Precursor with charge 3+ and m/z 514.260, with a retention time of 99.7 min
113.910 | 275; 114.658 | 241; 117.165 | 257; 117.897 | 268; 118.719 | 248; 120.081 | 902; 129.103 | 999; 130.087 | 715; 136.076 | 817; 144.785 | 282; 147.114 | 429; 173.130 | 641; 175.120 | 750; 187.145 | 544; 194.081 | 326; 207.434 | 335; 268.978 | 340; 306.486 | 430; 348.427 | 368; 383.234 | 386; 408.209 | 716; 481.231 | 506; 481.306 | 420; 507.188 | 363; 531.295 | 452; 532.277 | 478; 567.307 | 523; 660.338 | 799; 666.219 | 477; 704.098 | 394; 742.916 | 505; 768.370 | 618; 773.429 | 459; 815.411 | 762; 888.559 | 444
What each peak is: y1+ = 175.120; y4+ = 531.295; y5+ = 660.338; y6+ = 773.429; b6+ = 768.370; F immonium = 120.081
Rank 1: KFFDTELENLER
Match confidence: probable, 90%
Could also be: n/a
Mods: none
Molecular formula: C69H105N17O23
Theoretical neutral mass: 1539.7569 Da
Bond coverage: 4 of 11
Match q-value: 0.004
Source protein: Serine/threonine-protein kinase 10 (STK10, O94804)
Position in protein: 607-618
Organism: Homo sapiens
Precursor neutral mass: 1539.758 Da

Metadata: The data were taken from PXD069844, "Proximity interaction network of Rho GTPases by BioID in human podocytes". The sample analysed here came from Homo sapiens. Sample conditions: material: immortalized podocytes, streptavidin pulldown; treatment: BioID bait Rac1; genotype: wild type. The enzyme used for digestion was trypsin. The experiment used Orbitrap Fusion as its mass spectrometer.